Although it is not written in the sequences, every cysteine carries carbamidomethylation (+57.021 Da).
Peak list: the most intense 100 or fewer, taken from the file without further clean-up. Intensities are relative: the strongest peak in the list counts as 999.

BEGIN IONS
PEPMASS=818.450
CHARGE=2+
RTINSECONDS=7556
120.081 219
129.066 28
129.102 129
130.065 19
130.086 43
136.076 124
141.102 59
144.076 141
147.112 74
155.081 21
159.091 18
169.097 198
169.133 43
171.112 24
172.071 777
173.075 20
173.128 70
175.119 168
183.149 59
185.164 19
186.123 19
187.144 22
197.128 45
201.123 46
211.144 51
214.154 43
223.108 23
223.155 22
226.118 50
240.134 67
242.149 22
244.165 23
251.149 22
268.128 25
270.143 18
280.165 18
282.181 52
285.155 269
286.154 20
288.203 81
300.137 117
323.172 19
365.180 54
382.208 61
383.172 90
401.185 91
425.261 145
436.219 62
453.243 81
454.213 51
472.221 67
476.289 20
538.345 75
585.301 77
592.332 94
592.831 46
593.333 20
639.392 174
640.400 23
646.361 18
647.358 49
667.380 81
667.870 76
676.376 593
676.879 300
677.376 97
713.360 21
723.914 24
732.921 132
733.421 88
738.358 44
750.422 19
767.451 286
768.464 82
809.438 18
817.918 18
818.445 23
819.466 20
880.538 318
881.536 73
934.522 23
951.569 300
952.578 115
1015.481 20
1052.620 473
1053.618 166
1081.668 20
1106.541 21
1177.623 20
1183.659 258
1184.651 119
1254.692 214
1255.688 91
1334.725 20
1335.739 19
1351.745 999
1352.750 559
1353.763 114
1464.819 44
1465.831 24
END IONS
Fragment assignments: y1 +R 175.119, y2 +L 288.203, y3 +H 425.261, y4 +L 538.345, y5 +T 639.392, y6 +Q 767.451, y7 +L 880.538, y8 +A 951.569, y8²⁺ 476.289, y9 +T 1052.620, y10 +M 1183.659, y10²⁺ 592.332, y11 +A 1254.692, y12 +P 1351.745, y12²⁺ 676.376, y13 +L 1464.819, y13²⁺ 732.921, b1 +(carb)-Q 172.071, b2 +L 285.155, b3 +P 382.208, b4 +A 453.243, y6-NH3 750.422, y12-NH3 1334.725, y12-NH3²⁺ 667.870, y13-H2O²⁺ 723.914, b2-NH3 268.128, b3-NH3 365.180, b4-NH3 436.219, b7-H2O 738.358, a1 144.076, internal-PA-CO 141.102, internal-PA 169.097, internal-LP-CO 183.149, internal-LP 211.144, internal-LQ-CO 214.154, internal-LH-CO 223.155, internal-LQ 242.149, internal-LH 251.149, internal-LPA 282.181, internal-PAM 300.137, internal-PAMT 401.185, internal-PAMTA 472.221, internal-PAMTAL 585.301, b1 M+1 173.075, y10²⁺ M+1 592.831, y10²⁺ M+2 593.333, y5 M+1 640.400, y12²⁺ M+1 676.879, y12²⁺ M+2 677.376, y13²⁺ M+1 733.421, y7 M+1 881.536, y8 M+1 952.578, y9 M+1 1053.618, y11 M+1 1255.688, y12-NH3 M+1 1335.739, y12 M+1 1352.750, y12 M+2 1353.763, y13 M+1 1465.831
Shortlist:
* (carb)-QLPAMTALQTLHLR [almost certain]
Modifications: carbamylation on the N-terminus
Molecular formula: C71H122N22O20S
Share of listed intensity explained: 82%
Bond coverage: 13 of 13
From protein: Protein flightless-1 homolog (FLII, Q13045)
Organism: Homo sapiens
Order not fixed by the main ion series: none

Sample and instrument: Sample source (organism): Homo sapiens. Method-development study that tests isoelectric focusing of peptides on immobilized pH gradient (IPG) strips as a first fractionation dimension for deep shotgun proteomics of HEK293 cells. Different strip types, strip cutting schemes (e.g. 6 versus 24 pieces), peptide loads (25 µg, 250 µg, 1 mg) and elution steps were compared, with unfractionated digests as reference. Protein digestion was performed with trypsin. Dissociation method: HCD.